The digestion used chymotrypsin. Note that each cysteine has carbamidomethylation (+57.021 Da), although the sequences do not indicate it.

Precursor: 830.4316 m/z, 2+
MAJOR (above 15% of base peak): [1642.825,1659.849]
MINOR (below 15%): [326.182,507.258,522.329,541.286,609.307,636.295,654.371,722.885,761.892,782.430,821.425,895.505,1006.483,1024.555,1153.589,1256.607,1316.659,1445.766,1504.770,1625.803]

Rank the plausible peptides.
QSKYEELQITAGRH
Probability: 99%

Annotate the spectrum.
  541.286 y5
  654.371 y6
  782.430 y7
  895.505 y8
  1024.555 y9
  1153.589 y10
  1316.659 y11
  722.885 y12^2+
  507.258 b4
  636.295 b5
  1006.483 b8
  1504.770 b13
  326.182 b3-18
  821.425 precursor-18^2+
  1659.849 precursor

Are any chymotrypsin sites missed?
No cut occurred after Y4 and L7, so the count is 2.

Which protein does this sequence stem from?
Keratin, type II cytoskeletal 1 (KRT1, P04264, Homo sapiens), residues 374 to 387.

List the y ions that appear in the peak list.
y5, y6, y7, y8, y9, y10, y11 and y12.